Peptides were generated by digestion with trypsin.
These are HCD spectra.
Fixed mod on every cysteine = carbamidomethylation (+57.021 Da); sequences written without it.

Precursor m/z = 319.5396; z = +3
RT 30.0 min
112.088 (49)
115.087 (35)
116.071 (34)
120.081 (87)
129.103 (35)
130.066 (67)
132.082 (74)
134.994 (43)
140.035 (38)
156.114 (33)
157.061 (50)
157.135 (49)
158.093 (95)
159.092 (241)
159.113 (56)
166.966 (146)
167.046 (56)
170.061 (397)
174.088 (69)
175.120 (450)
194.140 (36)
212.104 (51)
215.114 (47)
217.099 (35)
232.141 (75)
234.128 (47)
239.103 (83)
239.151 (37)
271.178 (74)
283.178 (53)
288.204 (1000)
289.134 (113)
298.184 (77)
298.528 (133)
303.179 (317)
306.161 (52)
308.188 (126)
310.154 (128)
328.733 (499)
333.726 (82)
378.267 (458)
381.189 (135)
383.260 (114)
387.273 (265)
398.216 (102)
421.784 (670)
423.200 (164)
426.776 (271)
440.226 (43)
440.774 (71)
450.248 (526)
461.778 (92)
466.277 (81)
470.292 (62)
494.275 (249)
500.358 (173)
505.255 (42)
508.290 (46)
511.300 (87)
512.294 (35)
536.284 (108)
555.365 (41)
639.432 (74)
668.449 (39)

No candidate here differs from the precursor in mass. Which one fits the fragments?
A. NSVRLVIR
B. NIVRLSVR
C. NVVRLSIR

(A)
Number of matched b and y ions: 8 for A, 2 for B and 3 for C.

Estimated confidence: near certain, 99%
Peak annotations: 175.120 (y1) | 288.204 (y2) | 387.273 (y3) | 194.140 (y3 2+) | 500.358 (y4) | 328.733 (y5 2+) | 378.267 (y6 2+) | 421.784 (y7 2+) | 158.093 (y1-NH3) | 271.178 (y2-NH3) | 639.432 (y5-NH3) | 440.226 (b4-NH3) | 174.088 (a2) | 112.088 (imm R-NH3)